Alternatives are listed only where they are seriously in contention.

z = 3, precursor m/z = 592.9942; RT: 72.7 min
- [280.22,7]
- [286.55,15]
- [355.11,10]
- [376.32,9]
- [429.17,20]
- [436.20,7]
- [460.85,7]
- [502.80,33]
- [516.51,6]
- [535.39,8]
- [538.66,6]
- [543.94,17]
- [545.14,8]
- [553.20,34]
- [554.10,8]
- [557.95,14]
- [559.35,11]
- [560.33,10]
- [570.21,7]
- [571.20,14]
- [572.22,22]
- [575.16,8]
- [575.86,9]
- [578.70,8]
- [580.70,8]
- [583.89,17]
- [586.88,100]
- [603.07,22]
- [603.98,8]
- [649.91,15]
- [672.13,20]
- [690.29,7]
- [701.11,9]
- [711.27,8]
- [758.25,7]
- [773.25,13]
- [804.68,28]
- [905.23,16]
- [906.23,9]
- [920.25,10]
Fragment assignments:
575.16 y5
672.13 y6
773.25 y7
920.25 y8
460.85 y8 2+
538.66 y10 2+
701.11 b5
758.25 b6
429.17 b7 2+
502.80 b8 2+
553.20 b9 2+
586.88 prec-H2O 3+
Possible peptides:
1. (tmt)-SDLGVGVFTPTVEAR	98%
Mods: a TMT 6/10/11-plex tag on the N-terminus; Molecular formula: C76[13C]4H130N19[15N]O25; Error: -0.7 ppm; Explained intensity: 45%; Bond coverage: 6 of 14; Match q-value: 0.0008; Protein: Receptor-type tyrosine-protein phosphatase F (Ptprf, A2A8L5); Species: Mus musculus

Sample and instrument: Origin (species): Mus musculus. Peptides were produced with trypsin as the protease. The spectra were recorded with CID fragmentation. Fragment masses are of low resolution, good to about 0.5 m/z.